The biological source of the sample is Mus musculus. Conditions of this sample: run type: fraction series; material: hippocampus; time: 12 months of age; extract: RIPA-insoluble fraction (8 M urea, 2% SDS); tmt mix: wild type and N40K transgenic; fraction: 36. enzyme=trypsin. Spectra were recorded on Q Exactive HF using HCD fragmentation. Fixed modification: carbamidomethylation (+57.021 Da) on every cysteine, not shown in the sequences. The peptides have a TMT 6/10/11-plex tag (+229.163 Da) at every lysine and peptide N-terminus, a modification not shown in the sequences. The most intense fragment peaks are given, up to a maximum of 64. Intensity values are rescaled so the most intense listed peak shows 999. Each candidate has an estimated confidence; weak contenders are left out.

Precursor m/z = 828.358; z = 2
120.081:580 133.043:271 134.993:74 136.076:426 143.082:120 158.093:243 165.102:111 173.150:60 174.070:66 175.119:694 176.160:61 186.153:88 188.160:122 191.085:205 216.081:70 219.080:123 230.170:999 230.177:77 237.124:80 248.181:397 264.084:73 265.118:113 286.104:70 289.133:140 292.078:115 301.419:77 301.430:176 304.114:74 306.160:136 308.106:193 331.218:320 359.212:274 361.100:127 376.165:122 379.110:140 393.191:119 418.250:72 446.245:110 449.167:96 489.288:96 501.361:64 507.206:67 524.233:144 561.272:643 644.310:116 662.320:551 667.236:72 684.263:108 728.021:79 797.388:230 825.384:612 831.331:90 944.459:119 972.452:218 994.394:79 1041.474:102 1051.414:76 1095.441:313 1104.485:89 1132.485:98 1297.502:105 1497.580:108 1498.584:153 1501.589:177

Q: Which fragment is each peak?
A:
120.081,immonium F
133.043,immonium C(cam)
136.076,immonium Y
158.093,y1-NH3
175.119,y1
191.085,int(MS-CO)
219.080,int(MS)
230.170,tag ion
237.124,int(TY-CO)
264.084,int(CM-CO)
265.118,int(TY)
286.104,int(SDT-H2O)
289.133,y2-NH3
292.078,int(CM)
304.114,int(SDT)
306.160,y2
308.106,int(FC)
331.218,a1
359.212,b1
361.100,int(CMS-H2O)
376.165,y3-NH3
379.110,int(CMS)
393.191,y3
418.250,a2
446.245,b2
507.206,y4-NH3
524.233,y4
561.272,b3
644.310,b4-H2O
662.320,b4
667.236,y5-NH3
684.263,y5
797.388,a5
825.384,b5
831.331,y6
944.459,a6
972.452,b6
994.394,y7
1095.441,y8
1104.485,a7
1132.485,b7
1297.502,y10

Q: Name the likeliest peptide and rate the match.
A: ESDTYFCMSMR (confidence 0.99)

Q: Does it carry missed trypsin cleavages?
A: Zero missed sites.

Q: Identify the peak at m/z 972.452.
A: The ion at m/z 972.452 is b6, corresponding to the first 6 residues (ESDTYF), charge 1+.

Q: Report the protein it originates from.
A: Peptidyl-glycine alpha-amidating monooxygenase (Pam, P97467), residues 74 to 84.

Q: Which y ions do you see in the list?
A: y1, y2, y3, y4, y5, y6, y7, y8 and y10.